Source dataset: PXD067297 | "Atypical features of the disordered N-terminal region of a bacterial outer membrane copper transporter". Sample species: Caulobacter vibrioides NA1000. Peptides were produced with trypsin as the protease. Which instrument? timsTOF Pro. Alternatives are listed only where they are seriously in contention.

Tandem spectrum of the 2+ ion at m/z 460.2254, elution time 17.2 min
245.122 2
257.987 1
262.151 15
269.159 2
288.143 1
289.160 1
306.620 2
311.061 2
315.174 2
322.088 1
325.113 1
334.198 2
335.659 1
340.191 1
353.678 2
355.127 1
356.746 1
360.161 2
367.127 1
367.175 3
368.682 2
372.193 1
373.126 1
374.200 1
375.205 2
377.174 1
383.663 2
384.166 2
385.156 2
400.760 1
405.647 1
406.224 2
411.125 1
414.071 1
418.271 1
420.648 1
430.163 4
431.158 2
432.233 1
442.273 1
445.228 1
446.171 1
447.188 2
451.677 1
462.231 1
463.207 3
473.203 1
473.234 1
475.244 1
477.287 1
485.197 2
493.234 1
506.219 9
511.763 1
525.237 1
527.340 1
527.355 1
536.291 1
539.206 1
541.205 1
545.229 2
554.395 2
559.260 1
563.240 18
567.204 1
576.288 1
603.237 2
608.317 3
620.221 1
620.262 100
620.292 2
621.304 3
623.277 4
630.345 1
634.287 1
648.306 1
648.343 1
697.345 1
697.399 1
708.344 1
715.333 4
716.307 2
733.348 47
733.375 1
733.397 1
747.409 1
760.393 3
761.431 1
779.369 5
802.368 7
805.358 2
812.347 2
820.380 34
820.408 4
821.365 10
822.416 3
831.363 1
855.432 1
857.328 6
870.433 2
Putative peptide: VSLGGEDSR (high, 99%)
Elemental formula: C36H62N12O16
Precursor error: -4.8 ppm
Intensity explained: 61%
Cleavages seen: 7 of 8
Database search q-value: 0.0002
Source protein: DNA gyrase subunit B (gyrB, B8GXQ0)
Taxon: Caulobacter vibrioides
Measured neutral mass: 918.436 Da
Marked peaks:
y2	262.151
y3	377.174
y4	506.219
y5	563.240
y6	620.262
y7	733.348
y7^2	367.175
y8	820.380
y2-NH3	245.122
y5-H2O	545.229
y6-NH3	603.237
y7-H2O	715.333
y7-NH3	716.307
y8-H2O	802.368